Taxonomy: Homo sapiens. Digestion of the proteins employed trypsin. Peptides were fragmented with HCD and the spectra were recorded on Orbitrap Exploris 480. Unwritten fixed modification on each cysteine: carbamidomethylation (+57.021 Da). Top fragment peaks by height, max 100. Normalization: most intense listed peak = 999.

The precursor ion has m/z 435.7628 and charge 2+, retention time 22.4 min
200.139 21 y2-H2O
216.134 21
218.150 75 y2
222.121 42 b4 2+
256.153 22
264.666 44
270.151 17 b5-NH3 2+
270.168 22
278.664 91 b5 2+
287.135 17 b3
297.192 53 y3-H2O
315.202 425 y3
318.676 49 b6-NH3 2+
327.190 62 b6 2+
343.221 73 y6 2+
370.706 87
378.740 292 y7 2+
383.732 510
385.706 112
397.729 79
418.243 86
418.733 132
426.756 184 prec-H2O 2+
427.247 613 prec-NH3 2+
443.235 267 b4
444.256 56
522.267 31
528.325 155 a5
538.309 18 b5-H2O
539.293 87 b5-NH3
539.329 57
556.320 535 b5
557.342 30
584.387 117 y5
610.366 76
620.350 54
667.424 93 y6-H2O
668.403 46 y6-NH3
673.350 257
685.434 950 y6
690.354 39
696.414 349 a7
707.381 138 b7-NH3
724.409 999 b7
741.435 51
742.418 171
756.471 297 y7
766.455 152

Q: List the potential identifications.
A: NATRIPAK (prob. 0.99)